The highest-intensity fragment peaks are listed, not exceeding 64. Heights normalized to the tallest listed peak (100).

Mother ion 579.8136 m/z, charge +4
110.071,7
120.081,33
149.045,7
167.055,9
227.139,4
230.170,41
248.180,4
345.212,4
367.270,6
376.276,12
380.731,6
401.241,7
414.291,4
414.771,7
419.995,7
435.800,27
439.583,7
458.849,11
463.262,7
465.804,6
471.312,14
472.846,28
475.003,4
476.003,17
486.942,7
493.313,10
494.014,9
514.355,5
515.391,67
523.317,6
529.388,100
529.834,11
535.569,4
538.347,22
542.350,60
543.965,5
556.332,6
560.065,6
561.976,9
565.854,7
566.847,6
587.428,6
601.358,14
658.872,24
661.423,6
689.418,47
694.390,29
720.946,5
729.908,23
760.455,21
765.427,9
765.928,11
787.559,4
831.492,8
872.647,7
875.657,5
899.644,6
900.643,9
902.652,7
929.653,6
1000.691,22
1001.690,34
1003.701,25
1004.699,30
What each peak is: immonium H at 110.071; immonium F at 120.081; cleaved tag at 230.170; y2^2+ at 367.270; y1 at 376.276; b2 at 414.291; y3^2+ at 435.800; b3 at 471.312; y4^2+ at 493.313; a4 at 514.355; b4 at 542.350; y5^2+ at 566.847; y6-H3PO4^2+ at 601.358; y7-H3PO4^2+ at 658.872; a5 at 661.423; b5 at 689.418; y8-H3PO4^2+ at 694.390; y9-H3PO4^2+ at 729.908; b6 at 760.455; y10-H3PO4^2+ at 765.427; y10-H3PO4^2+ M+1 at 765.928; b7 at 831.492
Sequences that fit:
1. [+229.1629]-AIGAFAAADS[+79.9663]FDHK[+229.1629]K[+229.1629] - 0.99
Elemental formula: C94[13C]12H166N22[15N]3O30P
Theoretical neutral mass: 2315.2284 Da
Precursor error: -1.3 ppm
Explained intensity: 43%
Taxon: Mus musculus
Observed mass: 2315.225 Da
Residues the ladder does not order: A1-I2, A8-S10

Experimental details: The sample was sourced from Mus musculus. Experimental condition: strain: C57BL/6J; material: quadriceps muscle; extract: TiO2 phosphopeptide enrichment (acetyl-lysine flow-through); sex: female; mixed groups: young, aged, aged + Corylin, pooled reference. Proteolysis: trypsin. The data come from Orbitrap Fusion Lumos.